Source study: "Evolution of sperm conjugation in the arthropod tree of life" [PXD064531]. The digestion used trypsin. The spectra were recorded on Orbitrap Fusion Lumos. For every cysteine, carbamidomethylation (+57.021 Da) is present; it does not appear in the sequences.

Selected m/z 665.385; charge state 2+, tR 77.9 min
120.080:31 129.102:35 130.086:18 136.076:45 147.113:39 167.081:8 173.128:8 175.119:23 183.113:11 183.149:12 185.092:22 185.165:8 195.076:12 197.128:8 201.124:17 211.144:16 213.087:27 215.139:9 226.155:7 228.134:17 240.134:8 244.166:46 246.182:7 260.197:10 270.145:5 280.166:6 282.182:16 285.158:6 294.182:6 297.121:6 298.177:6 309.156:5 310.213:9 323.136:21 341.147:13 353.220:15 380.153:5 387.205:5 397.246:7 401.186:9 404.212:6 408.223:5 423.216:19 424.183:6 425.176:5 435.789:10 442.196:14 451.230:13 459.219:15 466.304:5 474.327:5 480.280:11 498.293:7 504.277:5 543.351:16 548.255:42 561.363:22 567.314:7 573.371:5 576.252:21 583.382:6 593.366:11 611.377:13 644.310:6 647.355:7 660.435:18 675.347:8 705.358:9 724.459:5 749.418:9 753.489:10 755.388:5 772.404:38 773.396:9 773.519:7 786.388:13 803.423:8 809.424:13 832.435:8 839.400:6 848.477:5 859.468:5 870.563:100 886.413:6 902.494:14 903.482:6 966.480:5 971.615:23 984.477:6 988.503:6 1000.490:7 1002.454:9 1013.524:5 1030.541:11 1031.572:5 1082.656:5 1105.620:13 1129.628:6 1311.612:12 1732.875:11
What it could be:
  ETQTPLVSTLIK	high
Mods: none
Chemical formula: C59H104N14O20
Explained intensity: 31%
From protein: Uncharacterized protein (g.11471, A0A1B6EPI9)
Protein positions: 102-113
Order not shown by the fragments: E1-Q3, T9-L10
Assigned peaks:
147.113 → y1+
260.197 → y2+
474.327 → y4+
561.363 → y5+
660.435 → y6+
773.519 → y7+
870.563 → y8+
435.789 → y8++
971.615 → y9+
129.102 → y1-H2O+
130.086 → y1-NH3+
543.351 → y5-H2O+
1082.656 → y10-NH3+
213.087 → b2-H2O+
341.147 → b3-H2O+
442.196 → b4-H2O+
839.400 → b8-NH3+
310.213 → internal PLV
397.246 → internal PLVS
498.293 → internal PLVST
611.377 → internal PLVSTL